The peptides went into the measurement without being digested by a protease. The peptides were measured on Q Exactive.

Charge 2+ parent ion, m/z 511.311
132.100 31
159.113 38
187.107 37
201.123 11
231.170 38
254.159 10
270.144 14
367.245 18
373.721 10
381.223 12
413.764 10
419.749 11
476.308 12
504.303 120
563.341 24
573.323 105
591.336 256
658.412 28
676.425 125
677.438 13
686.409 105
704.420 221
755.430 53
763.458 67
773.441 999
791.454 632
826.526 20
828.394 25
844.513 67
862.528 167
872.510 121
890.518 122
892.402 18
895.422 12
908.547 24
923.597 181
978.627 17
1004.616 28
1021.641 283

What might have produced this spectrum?
RPLHSLSVL
Estimated probability: 99%

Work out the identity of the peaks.
- 132.100: y1
- 159.113: int(SV-CO)
- 187.107: int(SV)
- 201.123: int(SL)
- 231.170: y2
- 254.159: b2
- 367.245: b3
- 476.308: a4
- 504.303: b4
- 563.341: a5
- 573.323: b5-H2O
- 591.336: b5
- 676.425: a6
- 686.409: b6-H2O
- 704.420: b6
- 763.458: a7
- 773.441: b7-H2O
- 791.454: b7
- 862.528: a8
- 872.510: b8-H2O
- 890.518: b8

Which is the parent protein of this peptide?
Coiled-coil and C2 domain-containing protein 1A (CC2D1A, Q6P1N0), residues 843 to 851.

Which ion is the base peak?
m/z 773.441 corresponds to b7-H2O, i.e. the first 7 residues (RPLHSLS), charge 1+ after loss of water.

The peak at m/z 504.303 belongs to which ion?
For m/z 504.303, the assignment is b4: the first 4 residues (RPLH), charge 1+.